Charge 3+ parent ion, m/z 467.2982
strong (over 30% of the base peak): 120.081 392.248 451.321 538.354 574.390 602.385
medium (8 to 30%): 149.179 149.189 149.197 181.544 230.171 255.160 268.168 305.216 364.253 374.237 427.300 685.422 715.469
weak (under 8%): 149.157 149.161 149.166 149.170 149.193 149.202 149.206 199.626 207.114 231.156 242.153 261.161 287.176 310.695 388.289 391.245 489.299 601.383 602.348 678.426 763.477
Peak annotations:
* 451.321 = y(1)
* 538.354 = y(2)
* 685.422 = y(3)
* 392.248 = b(1)
* 489.299 = b(2)
* 602.385 = b(3)
* 715.469 = b(4)
* 391.245 = y(4)-NH3 2+
* 364.253 = a(1)
* 574.390 = a(3)
* 261.161 = int(IF)
* 120.081 = F immonium
* 305.216 = intact tag
Candidate: (tmtpro)-SPIIFSK(tmtpro) (99%)
Elemental formula: C54[13C]14H112N10[15N]4O16 | Monoisotopic mass: 1398.8732 Da | Error: -0.3 ppm | Share of listed intensity explained: 68% | Bonds covered: 6 of 6 | Protein: Oxaloacetate tautomerase Fahd2a, mitochondrial (Fahd2a, Q3TC72) | Organism: Mus musculus | Precursor neutral mass: 1398.873 Da

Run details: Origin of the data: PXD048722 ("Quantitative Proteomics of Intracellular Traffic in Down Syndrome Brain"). Sample species: Mus musculus. Conditions of this sample: strain: Ts65Dn x B6C3F1 offspring; material: cerebral cortex synaptic fraction; extract: Triton-insoluble synaptic fraction. Enzyme: trypsin. Spectra from Orbitrap Fusion.